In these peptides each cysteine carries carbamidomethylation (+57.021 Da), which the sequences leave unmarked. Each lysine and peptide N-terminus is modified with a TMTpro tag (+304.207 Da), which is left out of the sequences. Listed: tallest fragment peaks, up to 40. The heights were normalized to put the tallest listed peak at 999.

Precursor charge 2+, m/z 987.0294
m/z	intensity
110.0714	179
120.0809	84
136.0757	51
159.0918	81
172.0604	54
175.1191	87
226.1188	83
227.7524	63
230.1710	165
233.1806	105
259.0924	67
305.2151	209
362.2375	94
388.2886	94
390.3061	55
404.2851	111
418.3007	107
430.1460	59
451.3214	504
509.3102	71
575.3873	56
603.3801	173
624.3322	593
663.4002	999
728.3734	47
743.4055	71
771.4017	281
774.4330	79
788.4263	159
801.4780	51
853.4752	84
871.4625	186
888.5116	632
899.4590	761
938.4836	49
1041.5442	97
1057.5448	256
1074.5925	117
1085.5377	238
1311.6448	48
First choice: GFDFQWPQPDK (prob. 99%)
Formula: C81[13C]14H135N17[15N]4O24 | Precursor mass error: +5.2 ppm | Share of listed intensity explained: 73%
Matched peaks:
120.0809 immonium F
159.0918 immonium W
226.1188 PQ internal
305.2151 intact tag
362.2375 b1
451.3214 y1
509.3102 b2
624.3322 b3
663.4002 y3
743.4055 a4
771.4017 b4
774.4330 y4-NH3
871.4625 a5
888.5116 y5
899.4590 b5
1057.5448 a6
1074.5925 y6
1085.5377 b6

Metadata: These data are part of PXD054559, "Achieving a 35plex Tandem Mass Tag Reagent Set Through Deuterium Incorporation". Organism of origin: Homo sapiens. Experimental condition: material: cells. Proteins were subjected to digestion with trypsin. Fragmentation = HCD.